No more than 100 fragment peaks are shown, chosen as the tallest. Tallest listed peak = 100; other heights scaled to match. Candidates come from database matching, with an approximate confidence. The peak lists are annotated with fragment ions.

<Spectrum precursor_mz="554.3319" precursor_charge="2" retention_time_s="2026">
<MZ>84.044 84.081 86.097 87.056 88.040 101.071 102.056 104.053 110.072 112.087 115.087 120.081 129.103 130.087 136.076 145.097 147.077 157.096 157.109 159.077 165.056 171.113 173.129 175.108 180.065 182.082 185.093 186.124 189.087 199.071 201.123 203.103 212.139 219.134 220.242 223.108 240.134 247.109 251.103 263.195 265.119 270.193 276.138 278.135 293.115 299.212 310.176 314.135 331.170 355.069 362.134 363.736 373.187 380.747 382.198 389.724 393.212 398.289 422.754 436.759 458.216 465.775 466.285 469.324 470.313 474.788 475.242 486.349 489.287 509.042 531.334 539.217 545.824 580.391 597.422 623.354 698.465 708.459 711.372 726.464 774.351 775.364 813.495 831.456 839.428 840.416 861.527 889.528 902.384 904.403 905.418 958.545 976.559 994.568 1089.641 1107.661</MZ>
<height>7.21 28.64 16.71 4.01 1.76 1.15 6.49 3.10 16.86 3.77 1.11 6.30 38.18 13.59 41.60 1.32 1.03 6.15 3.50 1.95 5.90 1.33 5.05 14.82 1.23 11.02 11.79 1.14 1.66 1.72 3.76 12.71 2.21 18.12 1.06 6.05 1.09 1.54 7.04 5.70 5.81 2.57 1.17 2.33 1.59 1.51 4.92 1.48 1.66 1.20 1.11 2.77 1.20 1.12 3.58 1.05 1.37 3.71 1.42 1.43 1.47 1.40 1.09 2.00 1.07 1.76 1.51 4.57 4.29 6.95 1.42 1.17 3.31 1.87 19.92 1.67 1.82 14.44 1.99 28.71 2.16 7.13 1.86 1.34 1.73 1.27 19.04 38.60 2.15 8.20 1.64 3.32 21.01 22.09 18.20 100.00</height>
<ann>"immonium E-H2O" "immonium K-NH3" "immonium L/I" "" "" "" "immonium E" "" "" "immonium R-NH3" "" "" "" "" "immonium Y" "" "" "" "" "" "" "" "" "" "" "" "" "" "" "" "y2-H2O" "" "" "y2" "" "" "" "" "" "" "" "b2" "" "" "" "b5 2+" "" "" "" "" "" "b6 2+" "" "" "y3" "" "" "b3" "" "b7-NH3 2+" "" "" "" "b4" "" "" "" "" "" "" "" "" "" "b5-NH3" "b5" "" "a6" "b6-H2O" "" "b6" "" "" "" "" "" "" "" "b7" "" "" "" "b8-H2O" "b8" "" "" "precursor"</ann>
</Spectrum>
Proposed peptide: RLKAKEYSL
Conf.: very high
Mods: none | Elemental formula: C50H86N14O14 | Calculated mass: 1106.6448 Da | Precursor mass error: +4.0 ppm | Share of listed intensity explained: 52% | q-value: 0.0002 | Source protein: Paired mesoderm homeobox protein 1 (PRRX1, P54821) | Precursor neutral mass: 1106.649 Da | Stretches of unproven order: R1-L2

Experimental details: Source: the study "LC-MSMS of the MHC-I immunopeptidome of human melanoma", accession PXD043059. Species: Homo sapiens. Note that the peptides were measured with no protease digestion. The experiment used orbitrap as its mass spectrometer.